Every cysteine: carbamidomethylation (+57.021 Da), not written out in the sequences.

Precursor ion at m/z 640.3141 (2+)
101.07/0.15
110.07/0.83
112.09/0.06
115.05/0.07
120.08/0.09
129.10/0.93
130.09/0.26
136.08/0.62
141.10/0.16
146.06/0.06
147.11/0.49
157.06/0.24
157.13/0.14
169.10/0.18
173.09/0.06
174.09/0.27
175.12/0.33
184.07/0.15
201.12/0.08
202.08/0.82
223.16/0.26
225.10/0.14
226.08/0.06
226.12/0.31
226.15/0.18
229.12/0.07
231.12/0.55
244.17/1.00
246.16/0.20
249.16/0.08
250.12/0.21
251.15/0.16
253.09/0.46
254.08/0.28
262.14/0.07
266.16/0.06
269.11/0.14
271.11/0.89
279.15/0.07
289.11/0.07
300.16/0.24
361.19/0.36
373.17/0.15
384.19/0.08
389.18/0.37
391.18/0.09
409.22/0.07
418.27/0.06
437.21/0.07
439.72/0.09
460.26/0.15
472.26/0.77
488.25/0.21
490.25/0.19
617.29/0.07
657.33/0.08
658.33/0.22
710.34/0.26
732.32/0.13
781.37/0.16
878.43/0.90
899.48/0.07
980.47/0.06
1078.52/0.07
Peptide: NSSLPAGYVEDK (high, 99%)
Molecular formula: C55H86N14O21; Backbone bonds with an ion: 9 of 11; Measured neutral mass: 1278.614 Da; Order not shown by the fragments: N1-S2, G7-Y8
Assignments: 147.11 is y1, 262.14 is y2, 391.18 is y3, 490.25 is y4, 710.34 is y6, 781.37 is y7, 878.43 is y8, 439.72 is y8 2+, 202.08 is b2, 289.11 is b3, 129.10 is y1-H2O, 130.09 is y1-NH3, 373.17 is y3-H2O, 184.07 is b2-H2O, 271.11 is b3-H2O, 384.19 is b4-H2O, 174.09 is a2, 226.12 is internal PAG, 389.18 is internal PAGY, 488.25 is internal PAGYV, 617.29 is internal PAGYVE, 136.08 is immonium Y

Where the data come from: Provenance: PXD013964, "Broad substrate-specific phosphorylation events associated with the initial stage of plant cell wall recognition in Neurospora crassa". The sample under study is from Neurospora crassa. Recorded for this sample: strain: FGSC 2489; genotype: wild type; medium: Vogel's salts, pre-grown on 2% sucrose; treatment: D-xylose; dose: 2 mM; time: 2 minute. Proteins were digested with trypsin. The peptides were measured on Q Exactive.